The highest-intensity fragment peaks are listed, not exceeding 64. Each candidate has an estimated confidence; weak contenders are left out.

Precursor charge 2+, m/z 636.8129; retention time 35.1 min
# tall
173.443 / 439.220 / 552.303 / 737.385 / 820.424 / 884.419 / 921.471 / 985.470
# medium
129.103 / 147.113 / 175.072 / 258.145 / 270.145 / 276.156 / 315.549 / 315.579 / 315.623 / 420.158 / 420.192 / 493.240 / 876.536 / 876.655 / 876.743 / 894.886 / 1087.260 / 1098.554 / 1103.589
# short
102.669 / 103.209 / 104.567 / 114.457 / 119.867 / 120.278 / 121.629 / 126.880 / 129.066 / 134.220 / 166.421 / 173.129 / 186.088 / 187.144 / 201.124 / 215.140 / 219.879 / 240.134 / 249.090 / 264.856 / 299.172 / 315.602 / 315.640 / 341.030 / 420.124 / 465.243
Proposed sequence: SSLTM(ox)GQLYEK
Chance of being right: 99%
Formula: C54H89N13O20S | Precursor mass error: +3.5 ppm | Intensity explained: 68% | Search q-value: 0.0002 | Organism: Homo sapiens | Observed mass: 1271.611 Da | Stretches of unproven order: G6-Q7
Peaks accounted for:
129.103,y1-H2O
147.113,y1
173.129,internal SL-CO
175.072,b2
186.088,internal GQ
187.144,internal LT-CO
201.124,internal SL
215.140,internal LT
249.090,internal TM(ox)
258.145,y2-H2O
270.145,b3-H2O
276.156,y2
299.172,internal GQL
439.220,y3
493.240,y8²⁺
552.303,y4
737.385,y6
820.424,y7-CH4SO
884.419,y7
921.471,y8-CH4SO
985.470,y8
1098.554,y9

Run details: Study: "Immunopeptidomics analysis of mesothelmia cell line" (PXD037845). Origin (species): Homo sapiens. The peptides under study were measured in the absence of a protease digestion step. These spectra were measured on Orbitrap Fusion.